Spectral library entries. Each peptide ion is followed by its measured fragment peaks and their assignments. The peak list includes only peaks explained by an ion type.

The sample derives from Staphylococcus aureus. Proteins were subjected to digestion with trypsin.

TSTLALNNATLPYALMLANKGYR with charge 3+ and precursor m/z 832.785
185.129/0.03 [LA internal]|186.088/0.04 [NA internal]|187.145/0.07 [TL-CO internal]|189.087/0.04 [b2]|197.129/0.04 [TL-H2O internal]|215.140/0.09 [TL internal]|228.136/0.03 [LN internal]|229.094/0.06 [NN internal]
261.123/0.03 [PY internal]|268.166/0.05 [TLA-H2O internal]|269.125/0.05 [NAT-H2O internal]|272.125/0.28 [b3-H2O]|286.176/0.09 [TLA internal]|287.136/0.03 [NAT internal]|290.136/0.08 [b3]|300.129/0.06 [NNA internal]
332.162/0.06 [PYA internal]|373.210/0.03 [STLA internal]|385.209/0.09 [b4-H2O]|395.203/0.07 [y3]|401.180/0.05 [NNAT internal]|403.219/0.04 [b4]|413.214/0.04 [ALNN internal]|445.243/0.04 [LPYA internal]
456.246/0.11 [b5-H2O]|474.257/0.07 [b5]|569.327/0.04 [b6-H2O]|637.342/0.07 [y5]|698.877/0.28 [y12++]|708.381/0.11 [y6]|755.415/0.09 [y13++]|805.941/0.10 [y14++]
821.467/0.12 [y7]|841.459/0.09 [y15++]|898.483/0.07 [y16++]|952.504/0.17 [y8]|955.503/0.09 [y17++]|1003.535/0.03 [y18-NH3++]|1012.052/0.08 [y18++]|1012.548/0.11 [y18++ isotope]
1047.556/0.09 [y19++]|1065.590/0.11 [y9]|1136.628/0.10 [y10]|1299.685/0.06 [y11]|1379.722/0.03 [y12-NH3]|1396.746/1.00 [y12]|1509.825/0.14 [y13]|1610.880/0.11 [y14]
1681.915/0.03 [y15]
Estimated confidence: 99%

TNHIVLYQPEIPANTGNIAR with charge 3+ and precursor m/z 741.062
169.097/0.03 [PA internal]|175.119/0.02 [y1]|199.108/0.10 [PE-CO internal]|226.119/0.02 [QP internal]|227.103/0.30 [PE internal]|277.155/0.01 [LY internal]|283.140/0.02 [PAN internal]|292.130/0.03 [YQ internal]
340.187/0.09 [PEI internal]|353.156/0.08 [b3]|355.161/0.02 [QPE internal]|421.230/0.02 [b7++]|438.247/0.02 [a4]|448.240/0.03 [y9-H2O++]|448.732/0.03 [y9-NH3++]|457.246/0.17 [y9++]
466.241/0.12 [b4]|485.261/0.04 [b8++]|530.306/0.05 [y5]|565.309/0.14 [b5]|626.835/0.03 [y12++]|631.353/0.05 [y6]|650.400/0.02 [a6]|678.394/0.18 [b6]
728.370/0.03 [y7-NH3]|745.395/0.12 [y7]|816.431/0.08 [y8]|841.456/0.17 [b7]|913.485/1.00 [y9]|951.497/0.01 [b8-H2O]|952.495/0.03 [b8-NH3]|969.516/0.23 [b8]
1026.572/0.08 [y10]|1155.604/0.02 [y11]|1195.612/0.07 [b10]|1252.666/0.14 [y12]|1308.694/0.02 [b11]
Estimated confidence: 99%

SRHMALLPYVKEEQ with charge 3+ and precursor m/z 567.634
130.050/0.08 [y1-NH3]|136.076/0.42 [imm(Y)]|147.077/0.14 [y1]|183.150/0.08 [LP-CO internal]|211.146/0.05 [LP internal]|228.171/0.08 [VK internal]|233.129/0.29 [PY-CO internal]|256.625/0.14 [b4++]
258.146/0.05 [KE internal]|261.124/0.30 [PY internal]|292.142/0.61 [b5++]|348.685/0.35 [b6++]|360.192/0.20 [PYV internal]|381.201/0.09 [b3]|405.228/0.15 [b7++]|446.725/0.50 [y7++]
486.256/0.06 [VKEE internal]|488.284/0.06 [PYVK internal]|512.244/0.06 [b4]|520.279/0.07 [YVKE internal]|533.259/0.29 [y4]|583.277/0.56 [b5]|617.331/0.14 [PYVKE internal]|632.327/0.32 [y5]
668.367/0.26 [a6]|696.362/1.00 [b6]|746.374/0.19 [PYVKEE internal]|781.451/0.24 [a7]|795.389/0.16 [y6]|809.446/0.43 [b7]|892.445/0.61 [y7]
Estimated confidence: 99%

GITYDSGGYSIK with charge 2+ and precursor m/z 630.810
129.102/0.16 [y1-H2O]|130.086/0.06 [y1-NH3]|136.076/0.35 [imm(Y)]|143.118/1.00 [a2]|147.113/0.13 [y1]|171.113/0.43 [b2]|244.165/0.06 [a3]|254.150/0.16 [b3-H2O]
260.196/0.06 [y2]|272.161/0.20 [b3]|347.229/0.13 [y3]|380.146/0.09 [TYD internal]|624.334/0.16 [y6]|711.369/0.38 [y7]|808.378/0.06 [y8-H2O]|826.394/0.70 [y8]
989.458/0.33 [y9]|1090.508/0.31 [y10]
Estimated confidence: 99%

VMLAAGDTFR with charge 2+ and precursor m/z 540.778
86.097/0.70 [imm(L/I)]|104.053/0.09 [imm(M)]|120.081/0.07 [imm(F)]|157.134/0.09 [LA-CO internal]|175.119/0.12 [y1]|185.128/0.12 [LA internal]|203.121/1.00 [a2]|217.137/0.13 [ML-CO internal]
231.116/0.73 [b2]|245.131/0.05 [ML internal]|316.169/0.07 [MLA internal]|344.200/0.13 [b3]|423.236/0.25 [y3]|595.285/0.25 [y5]|666.320/0.47 [y6]|737.358/0.71 [y7]
850.441/0.61 [y8]
Estimated confidence: 99%